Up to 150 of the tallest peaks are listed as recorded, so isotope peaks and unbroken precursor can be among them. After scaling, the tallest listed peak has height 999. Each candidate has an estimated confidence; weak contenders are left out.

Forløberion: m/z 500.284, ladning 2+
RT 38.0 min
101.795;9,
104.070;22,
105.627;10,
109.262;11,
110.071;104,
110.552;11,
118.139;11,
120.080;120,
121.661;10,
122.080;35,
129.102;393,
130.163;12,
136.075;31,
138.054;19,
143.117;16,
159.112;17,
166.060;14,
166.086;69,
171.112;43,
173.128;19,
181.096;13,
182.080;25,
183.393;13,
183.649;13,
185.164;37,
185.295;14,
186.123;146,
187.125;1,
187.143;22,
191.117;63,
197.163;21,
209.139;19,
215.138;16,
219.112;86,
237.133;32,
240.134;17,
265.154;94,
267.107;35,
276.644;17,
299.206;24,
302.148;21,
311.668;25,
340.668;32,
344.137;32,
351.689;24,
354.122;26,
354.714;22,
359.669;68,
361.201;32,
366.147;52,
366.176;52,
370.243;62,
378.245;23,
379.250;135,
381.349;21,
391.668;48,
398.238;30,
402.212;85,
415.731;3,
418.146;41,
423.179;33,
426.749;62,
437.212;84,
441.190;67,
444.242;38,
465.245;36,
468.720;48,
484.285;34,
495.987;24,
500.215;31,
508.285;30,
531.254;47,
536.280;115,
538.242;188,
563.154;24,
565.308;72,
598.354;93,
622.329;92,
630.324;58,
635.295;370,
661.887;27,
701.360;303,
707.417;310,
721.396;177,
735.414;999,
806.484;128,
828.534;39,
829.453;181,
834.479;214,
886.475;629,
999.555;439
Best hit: IGKAVEHVF (99%)
Mods: none; Calculated mass: 998.5549 Da; Matched intensity: 59%; Cleavages seen: 8 of 8; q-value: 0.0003; Protein match: Spindlin-4 (SPIN4, Q56A73); Precursor neutral mass: 998.553 Da; Order taken from the database: none
Labelled peaks:
- immonium H, 110.071
- immonium F, 120.080
- a2+, 143.117
- y1+, 166.086
- b2+, 171.112
- int. GK, 186.123
- int. GK iso1, 187.125
- int. HV-CO, 209.139
- int. HV, 237.133
- y2+, 265.154
- int. EH, 267.107
- b3+, 299.206
- int. VEH, 366.176
- b4+, 370.243
- y3+, 402.212
- int. AVEH, 437.212
- int. VEHV, 465.245
- y4+, 531.254
- b6+, 598.354
- y5+, 630.324
- y6+, 701.360
- a7+, 707.417
- b7+, 735.414
- a8+, 806.484
- y7+, 829.453
- b8+, 834.479
- y8+, 886.475
- precursor+, 999.555

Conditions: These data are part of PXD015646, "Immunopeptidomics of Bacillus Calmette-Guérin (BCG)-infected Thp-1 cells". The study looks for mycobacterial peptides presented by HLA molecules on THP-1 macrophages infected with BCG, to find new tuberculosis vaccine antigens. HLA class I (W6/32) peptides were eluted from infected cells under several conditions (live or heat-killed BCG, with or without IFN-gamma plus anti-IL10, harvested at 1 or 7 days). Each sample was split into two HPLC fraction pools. Experimental condition: organism: Homo sapiens infected with Mycobacterium bovis BCG; strain: THP-1; material: macrophage-like cells (PMA-differentiated); treatment: infection with BCG-GFP; extract: HLA class I-bound peptides (W6/32 immunoprecipitation); fraction: pooled odd HPLC fractions. The peptides went into the measurement without being digested by a protease. The measurements were made on Orbitrap Fusion Lumos.